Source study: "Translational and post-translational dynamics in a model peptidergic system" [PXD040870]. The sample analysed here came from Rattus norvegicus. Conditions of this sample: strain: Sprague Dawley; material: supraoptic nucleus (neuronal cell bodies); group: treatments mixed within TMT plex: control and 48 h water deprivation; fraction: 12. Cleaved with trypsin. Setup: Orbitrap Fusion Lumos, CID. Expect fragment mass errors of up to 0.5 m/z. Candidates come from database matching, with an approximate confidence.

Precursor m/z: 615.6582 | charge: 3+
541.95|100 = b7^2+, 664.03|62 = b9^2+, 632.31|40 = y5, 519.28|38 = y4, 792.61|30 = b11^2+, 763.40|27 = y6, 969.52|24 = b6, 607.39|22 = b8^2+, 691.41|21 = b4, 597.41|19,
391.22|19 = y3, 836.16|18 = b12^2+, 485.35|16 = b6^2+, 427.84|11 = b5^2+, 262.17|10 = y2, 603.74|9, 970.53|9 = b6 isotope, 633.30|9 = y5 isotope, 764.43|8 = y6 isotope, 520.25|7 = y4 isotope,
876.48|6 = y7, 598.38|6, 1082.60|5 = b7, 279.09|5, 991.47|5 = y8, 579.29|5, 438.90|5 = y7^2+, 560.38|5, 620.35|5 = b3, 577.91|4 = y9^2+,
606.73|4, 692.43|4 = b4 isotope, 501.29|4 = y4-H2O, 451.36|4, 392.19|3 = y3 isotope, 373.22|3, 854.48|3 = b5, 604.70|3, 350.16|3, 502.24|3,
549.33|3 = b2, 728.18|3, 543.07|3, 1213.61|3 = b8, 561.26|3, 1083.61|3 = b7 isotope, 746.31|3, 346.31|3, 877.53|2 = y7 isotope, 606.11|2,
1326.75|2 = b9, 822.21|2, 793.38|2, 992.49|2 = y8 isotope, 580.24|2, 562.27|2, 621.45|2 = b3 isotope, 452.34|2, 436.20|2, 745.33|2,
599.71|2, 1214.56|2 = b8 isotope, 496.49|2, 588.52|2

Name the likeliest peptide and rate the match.
[TMTpro]-MLAAYDLMIQESR [99%]

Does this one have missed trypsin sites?
None present.